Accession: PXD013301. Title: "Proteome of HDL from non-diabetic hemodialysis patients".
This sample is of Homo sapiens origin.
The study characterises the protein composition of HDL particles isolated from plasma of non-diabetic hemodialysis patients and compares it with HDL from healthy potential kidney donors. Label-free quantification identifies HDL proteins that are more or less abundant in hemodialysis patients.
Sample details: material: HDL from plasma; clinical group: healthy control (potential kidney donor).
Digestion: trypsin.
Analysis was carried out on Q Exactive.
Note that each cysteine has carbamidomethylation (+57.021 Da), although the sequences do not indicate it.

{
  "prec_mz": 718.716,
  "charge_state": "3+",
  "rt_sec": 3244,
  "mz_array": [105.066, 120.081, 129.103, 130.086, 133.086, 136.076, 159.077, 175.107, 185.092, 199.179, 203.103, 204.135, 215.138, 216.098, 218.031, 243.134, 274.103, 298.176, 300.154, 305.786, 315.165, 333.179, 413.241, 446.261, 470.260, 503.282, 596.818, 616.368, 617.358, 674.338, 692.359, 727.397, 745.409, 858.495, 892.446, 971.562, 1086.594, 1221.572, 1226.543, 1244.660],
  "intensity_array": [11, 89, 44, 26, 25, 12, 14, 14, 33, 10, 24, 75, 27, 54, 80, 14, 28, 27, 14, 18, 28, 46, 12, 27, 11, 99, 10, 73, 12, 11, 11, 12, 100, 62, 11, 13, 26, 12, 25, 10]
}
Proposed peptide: TTLTAFGFASADLIEIGLEGK - 99%
Molecular formula: C98H156N22O32
Share of listed intensity explained: 77%
Bond coverage: 11 of 20
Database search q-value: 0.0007
Protein: Apolipoprotein B-100 (APOB, P04114)
Location: 675-695
Protein's organism: Homo sapiens
Fragment annotation: {"120.081": "imm F", "129.103": "y1-H2O", "130.086": "y1-NH3", "159.077": "int. AS", "175.107": "a2", "185.092": "b2-H2O", "203.103": "b2", "204.135": "y2", "215.138": "int. TL", "243.134": "int. IE", "274.103": "int. SAD", "298.176": "b3-H2O", "300.154": "int. ADL", "315.165": "y3-H2O", "333.179": "y3", "413.241": "int. ADLI", "446.261": "y4", "470.260": "b5-H2O", "503.282": "y5", "616.368": "y6", "692.359": "b7", "727.397": "y7-H2O", "745.409": "y7", "858.495": "y8", "892.446": "b9-H2O", "1086.594": "y10", "1244.660": "y12"}